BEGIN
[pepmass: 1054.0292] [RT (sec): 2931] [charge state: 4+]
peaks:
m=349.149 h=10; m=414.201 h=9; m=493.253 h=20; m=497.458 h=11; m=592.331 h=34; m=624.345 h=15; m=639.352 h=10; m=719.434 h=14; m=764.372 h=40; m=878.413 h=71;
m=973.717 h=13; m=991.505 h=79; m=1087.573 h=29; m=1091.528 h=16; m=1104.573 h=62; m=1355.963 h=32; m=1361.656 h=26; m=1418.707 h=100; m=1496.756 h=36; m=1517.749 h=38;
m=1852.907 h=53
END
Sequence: FSNYEAWLSDPTHIGPSAQVVWPIVGQEILNGDVGGGFR (90%)
Chemical formula: C193H282N50O57
Calculated monoisotopic mass: 4212.0705 Da
Precursor error: +4.1 ppm
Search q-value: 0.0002
Observed mass: 4212.088 Da
Order taken from the database: F1-N3, Y4-I24, Q27-E28, G32-D33, G35-R39
What each peak is:
| m/z | ion |
|---|---|
| 493.253 | y5 |
| 592.331 | y6 +V |
| 764.372 | y8 +GD |
| 878.413 | y9 +N |
| 991.505 | y10 +L |
| 1104.573 | y11 +I |
| 1361.656 | y13 +QE |
| 1418.707 | y14 +G |
| 1517.749 | y15 +V |
| 349.149 | b3 +FSN |
| 1087.573 | y11-NH3 |
| 414.201 | int(VGQE) |

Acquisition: Material from Arabidopsis thaliana was analysed. Recorded for this sample: strain: Col-0; time: 2.5 weeks growth; medium: soil, 16 hour photoperiod. Digestion protease: trypsin. What were the spectra measured on? Q Exactive.